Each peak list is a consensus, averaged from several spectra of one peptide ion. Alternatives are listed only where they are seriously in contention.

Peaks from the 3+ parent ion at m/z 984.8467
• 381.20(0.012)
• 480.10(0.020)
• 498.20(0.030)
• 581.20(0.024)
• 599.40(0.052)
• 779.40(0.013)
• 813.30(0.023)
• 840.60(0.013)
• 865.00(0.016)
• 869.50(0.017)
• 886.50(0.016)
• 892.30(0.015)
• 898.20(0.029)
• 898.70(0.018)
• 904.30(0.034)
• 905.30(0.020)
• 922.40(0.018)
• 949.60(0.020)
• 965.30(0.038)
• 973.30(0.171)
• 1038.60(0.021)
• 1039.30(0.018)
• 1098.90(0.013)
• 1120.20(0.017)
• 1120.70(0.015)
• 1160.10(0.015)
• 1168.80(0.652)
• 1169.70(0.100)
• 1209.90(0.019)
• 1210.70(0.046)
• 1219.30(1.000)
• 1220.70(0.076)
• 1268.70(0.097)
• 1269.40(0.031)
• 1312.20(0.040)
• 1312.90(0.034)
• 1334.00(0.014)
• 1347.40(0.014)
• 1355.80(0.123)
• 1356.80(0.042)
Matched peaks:
ion	m/z
y19(2+)	965.30
y20(2+)	1038.60
y22(2+)	1168.80
y23(2+)	1219.30
y23(3+)	813.30
y25(2+)	1312.20
y26(2+)	1355.80
b5-H2O	498.20
y24(2+) or b24(2+)	1268.70
Best hit: ELSSVTPYFSIAAAFGNVHGVYKPGNVK [90%]
Formula: C137H206N34O39
Monoisotopic mass: 2951.5181 Da
Bonds covered: 6 of 27
Protein's organism: Schizosaccharomyces pombe

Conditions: Source species: Schizosaccharomyces pombe. Peptides were fragmented with CID. Low-resolution MS/MS; allow 0.5 m/z on fragment masses.